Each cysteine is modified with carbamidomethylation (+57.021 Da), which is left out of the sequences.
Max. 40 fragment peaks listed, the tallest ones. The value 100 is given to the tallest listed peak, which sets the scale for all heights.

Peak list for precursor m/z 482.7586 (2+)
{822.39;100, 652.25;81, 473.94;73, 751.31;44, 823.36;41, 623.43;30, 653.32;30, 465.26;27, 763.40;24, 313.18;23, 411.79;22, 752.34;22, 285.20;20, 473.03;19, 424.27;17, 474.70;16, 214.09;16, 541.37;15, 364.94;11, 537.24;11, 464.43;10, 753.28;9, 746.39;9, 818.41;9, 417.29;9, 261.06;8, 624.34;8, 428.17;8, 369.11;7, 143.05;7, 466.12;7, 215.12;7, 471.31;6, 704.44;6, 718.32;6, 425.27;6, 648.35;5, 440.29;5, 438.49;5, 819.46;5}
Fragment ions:
261.06 y_2 +NK
424.27 y_3 +Y
537.24 y_4 +I
652.25 y_5 +D
751.31 y_6 +V
822.39 y_7 +A
411.79 y_7 2+
143.05 b_2 +AA
214.09 b_3 +A
313.18 b_4 +V
428.17 b_5 +D
541.37 b_6 +I
704.44 b_7 +Y
818.41 b_8 +N
285.20 a_4
473.94 precursor-H2O 2+
425.27 y_3 isotope
653.32 y_5 isotope
752.34 y_6 isotope
819.46 b_8 isotope
823.36 y_7 isotope
Peptide matches:
1. AAAVDIYNK: 99%
Formula: C43H69N11O14
Error: +0.1 ppm
Intensity explained: 72%
Bonds covered: 7 of 8
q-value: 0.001
Peptide ends: one end was not made by the enzyme
Stretches of unproven order: none

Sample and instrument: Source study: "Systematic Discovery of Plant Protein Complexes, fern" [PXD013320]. Taxonomy: Ceratopteris richardii. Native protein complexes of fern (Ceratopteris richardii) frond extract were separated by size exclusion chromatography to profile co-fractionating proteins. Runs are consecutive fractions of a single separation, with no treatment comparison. Sample conditions: run type: fraction series; material: frond extract; extract: native extract, size exclusion chromatography. The enzyme used for digestion was trypsin. Instrument | Orbitrap Fusion. Expect fragment mass errors of up to 0.5 m/z.